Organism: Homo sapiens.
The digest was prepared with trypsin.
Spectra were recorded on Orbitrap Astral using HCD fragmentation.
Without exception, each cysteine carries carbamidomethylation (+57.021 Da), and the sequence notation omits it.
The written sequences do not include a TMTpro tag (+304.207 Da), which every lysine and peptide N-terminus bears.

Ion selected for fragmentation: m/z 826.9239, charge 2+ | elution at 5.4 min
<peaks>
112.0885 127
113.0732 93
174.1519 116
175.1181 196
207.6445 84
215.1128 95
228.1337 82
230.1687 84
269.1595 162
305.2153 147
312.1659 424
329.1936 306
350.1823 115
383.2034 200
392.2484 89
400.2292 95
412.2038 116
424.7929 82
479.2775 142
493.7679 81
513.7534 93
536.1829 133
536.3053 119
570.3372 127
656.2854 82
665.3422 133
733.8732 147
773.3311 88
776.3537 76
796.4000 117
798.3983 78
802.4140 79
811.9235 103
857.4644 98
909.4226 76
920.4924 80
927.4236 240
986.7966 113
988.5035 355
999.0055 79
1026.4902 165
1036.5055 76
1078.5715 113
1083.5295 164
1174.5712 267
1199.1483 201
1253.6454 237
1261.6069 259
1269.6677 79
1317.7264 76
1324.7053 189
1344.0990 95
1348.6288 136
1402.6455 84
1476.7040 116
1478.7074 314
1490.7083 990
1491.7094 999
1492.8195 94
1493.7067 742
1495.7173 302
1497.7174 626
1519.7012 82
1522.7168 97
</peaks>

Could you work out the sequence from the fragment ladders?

For the precursor at m/z 826.9239 in charge state 2+, the neutral mass is 1651.833 Da.

The y ions, taken from the C-terminus, build up from water plus a proton (19.018):
y1 175.1181: +156.1003 = R
y3 329.1936: +154.0755 = possibly G + P
y4 400.2292: +71.0356 = A
y6 570.3372: +170.1080 = possibly A + V, or G + L/I
y ion 857.4644: +287.1272 = possibly M + R, or T + W
y ion 988.5035: +131.0391 = M
y ion 1174.5712: +186.0677 = possibly W, or A + D, or E + G
y ion 1261.6069: +87.0357 = S
Whole peptide (MH+) minus the last y ion: 391.23 = S with the terminal +304.21

b ions, from the N-terminus, starting at a proton (1.007):
b1 392.2484: +391.2411 = S with the terminal +304.21
b2 479.2775: +87.0291 = S
b3 536.3053: +57.0278 = G
b4 665.3422: +129.0369 = E
b6 927.4236: +262.0814 = possibly D + F, or D + M(+15.99), or M + M
b7 1026.4902: +99.0666 = V
b8 1083.5295: +57.0393 = G

Across the two ladders, b 927.4236 to the complement of y 857.4644: 131.04 = M

Partial sequence: SSGEMMVG{170.1080}A{154.0755}R.

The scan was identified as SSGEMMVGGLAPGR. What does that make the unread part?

170.1080 = GL (calculated 170.106)
154.0755 = PG (calculated 154.074)
The whole peptide comes to 1651.835 Da, against 1651.833 measured.

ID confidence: secure
Identified fragments: 112.0885 [immonium R-NH3], 175.1181 [y1], 215.1128 [y2-NH3], 228.1337 [int GGL], 305.2153 [whole tag], 312.1659 [y3-NH3], 329.1936 [y3], 383.2034 [y4-NH3], 392.2484 [b1], 400.2292 [y4], 479.2775 [b2], 536.3053 [b3], 570.3372 [y6], 665.3422 [b4], 857.4644 [y9], 909.4226 [b6-H2O], 927.4236 [b6], 988.5035 [y10], 1026.4902 [b7], 1083.5295 [b8], 1174.5712 [y12], 1261.6069 [y13], 1478.7074 [b13]